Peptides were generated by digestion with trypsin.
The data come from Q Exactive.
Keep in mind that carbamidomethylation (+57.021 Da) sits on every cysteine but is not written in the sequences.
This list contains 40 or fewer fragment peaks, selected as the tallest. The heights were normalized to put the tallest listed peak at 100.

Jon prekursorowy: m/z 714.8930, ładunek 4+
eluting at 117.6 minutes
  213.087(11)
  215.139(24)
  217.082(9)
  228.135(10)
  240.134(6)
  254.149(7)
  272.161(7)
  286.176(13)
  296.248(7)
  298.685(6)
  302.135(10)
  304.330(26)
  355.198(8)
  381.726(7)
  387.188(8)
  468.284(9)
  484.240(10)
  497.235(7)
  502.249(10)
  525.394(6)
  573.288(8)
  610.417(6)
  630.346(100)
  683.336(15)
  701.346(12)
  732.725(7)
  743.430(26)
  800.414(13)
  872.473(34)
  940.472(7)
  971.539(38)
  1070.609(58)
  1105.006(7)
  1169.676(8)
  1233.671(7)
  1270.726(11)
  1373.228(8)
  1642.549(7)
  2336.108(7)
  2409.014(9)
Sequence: TAITDAAGVASLLTTAETVVVEIPKEEK (prob. 90%)
Modified residues: none
Elemental formula: C125H214N30O45
Theoretical neutral mass: 2855.5379 Da
Precursor error: +1.7 ppm
Measured neutral mass: 2855.543 Da
Stretches of unproven order: T1-I3, T4-D5, A7-G8, A10-E17, P24-K28
Peak identities:
  213.087(11) (?)
  215.139(24) (internal IT)
  217.082(9) (internal TD)
  228.135(10) (internal AGV)
  240.134(6) (?)
  254.149(7) (internal ASL-H2O)
  272.161(7) (internal ASL)
  286.176(13) (b3+)
  296.248(7) (?)
  298.685(6) (?)
  302.135(10) (internal TAE)
  304.330(26) (?)
  355.198(8) (internal PKE)
  381.726(7) (?)
  387.188(8) (y3-H2O+)
  468.284(9) (internal EIPK)
  484.240(10) (b5-H2O+)
  497.235(7) (?)
  502.249(10) (b5+)
  525.394(6) (?)
  573.288(8) (b6+)
  610.417(6) (?)
  630.346(100) (y5+)
  683.336(15) (b8-H2O+)
  701.346(12) (b8+)
  732.725(7) (?)
  743.430(26) (y6+)
  800.414(13) (b9+)
  872.473(34) (y7+)
  940.472(7) (b11-H2O+)
  971.539(38) (y8+)
  1070.609(58) (y9+)
  1105.006(7) (?)
  1169.676(8) (y10+)
  1233.671(7) (?)
  1270.726(11) (y11+)
  1373.228(8) (?)
  1642.549(7) (?)
  2336.108(7) (?)
  2409.014(9) (?)